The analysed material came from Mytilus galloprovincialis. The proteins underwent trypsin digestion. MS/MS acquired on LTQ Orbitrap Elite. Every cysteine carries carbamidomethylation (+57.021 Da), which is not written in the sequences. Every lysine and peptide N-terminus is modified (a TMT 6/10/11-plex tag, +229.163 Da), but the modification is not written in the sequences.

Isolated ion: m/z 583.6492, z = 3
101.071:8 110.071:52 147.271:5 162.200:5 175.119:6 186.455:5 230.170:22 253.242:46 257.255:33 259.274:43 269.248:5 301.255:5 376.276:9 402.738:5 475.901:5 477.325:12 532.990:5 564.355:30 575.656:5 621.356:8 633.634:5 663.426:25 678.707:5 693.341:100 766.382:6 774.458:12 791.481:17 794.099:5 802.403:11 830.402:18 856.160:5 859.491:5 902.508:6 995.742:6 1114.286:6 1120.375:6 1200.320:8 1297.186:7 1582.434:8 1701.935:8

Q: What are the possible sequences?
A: {"FSGGDHQQVSTK": "99%"}

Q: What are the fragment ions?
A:
  376.28 y(1)
  477.33 y(2)
  564.36 y(3)
  663.43 y(4)
  791.48 y(5)
  693.34 b(5)
  830.40 b(6)
  774.46 y(5)-NH3
  902.51 y(6)-NH3
  802.40 a(6)
  101.07 immonium Q
  110.07 immonium H
  230.17 intact tag

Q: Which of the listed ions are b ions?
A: b5 and b6.

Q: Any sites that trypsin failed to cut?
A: None.

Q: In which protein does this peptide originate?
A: Phosphoinositide phospholipase C (MGAL_10B063215, A0A8B6GJX6), residues 648 to 659.